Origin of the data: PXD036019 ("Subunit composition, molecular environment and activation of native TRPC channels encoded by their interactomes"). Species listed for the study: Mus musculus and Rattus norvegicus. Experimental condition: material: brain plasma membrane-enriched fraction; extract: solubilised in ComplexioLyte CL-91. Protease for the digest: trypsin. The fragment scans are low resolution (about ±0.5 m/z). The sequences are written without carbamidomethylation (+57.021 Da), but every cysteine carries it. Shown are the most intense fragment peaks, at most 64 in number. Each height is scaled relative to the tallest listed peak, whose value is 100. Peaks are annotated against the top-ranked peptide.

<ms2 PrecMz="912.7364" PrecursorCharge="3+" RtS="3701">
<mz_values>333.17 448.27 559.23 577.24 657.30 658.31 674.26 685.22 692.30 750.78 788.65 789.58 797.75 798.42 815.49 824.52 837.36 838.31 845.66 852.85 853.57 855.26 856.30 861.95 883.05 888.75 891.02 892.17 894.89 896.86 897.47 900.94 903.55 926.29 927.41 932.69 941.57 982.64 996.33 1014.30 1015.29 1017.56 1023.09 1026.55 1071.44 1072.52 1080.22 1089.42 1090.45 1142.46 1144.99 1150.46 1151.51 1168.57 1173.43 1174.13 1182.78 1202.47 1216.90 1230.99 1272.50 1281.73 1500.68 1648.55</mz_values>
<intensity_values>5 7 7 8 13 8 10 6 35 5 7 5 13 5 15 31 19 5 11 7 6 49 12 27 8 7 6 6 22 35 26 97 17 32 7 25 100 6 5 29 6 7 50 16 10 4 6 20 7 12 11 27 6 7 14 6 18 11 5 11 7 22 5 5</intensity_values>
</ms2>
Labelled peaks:
y3 333.17
y4 448.27
y5 577.24
y6 692.30
y7 855.26
y8 926.29
y9 1089.42
y13^2 797.75
y14^2 861.95
y17^2 1026.55
y20^2 1182.78
b7 685.22
b10 1014.30
b11 1142.46
b14 1500.68
b14^2 750.78
b15^2 824.52
b17^2 941.57
b18^2 1023.09
b20^2 1144.99
b21^2 1202.47
b22^2 1230.99
b23^2 1281.73
y5-18 559.23
y6-18 674.26
y7-18 837.36
y14-18^2 852.85
y17-18^2 1017.56
y20-18^2 1173.43
y21-18^2 1216.90
b10-18 996.33
b15-18^2 815.49
b16-18^2 896.86
b23-18^2 1272.50
a7 657.30
y9-18 or b19-18^2 1071.44
y7 13C 856.30
y8 13C 927.41
b10 13C 1015.29
Proposed peptide: LATSPSQSELQQDDFYAYDEDGTR
Probability correct: 0.99
Monoisotopic mass: 2735.1835 Da; Bonds covered: 14 of 23; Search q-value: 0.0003; Precursor neutral mass: 2735.187 Da; Order not shown by the fragments: L1-S4, P5-Q7, S8-L10, Q12-D14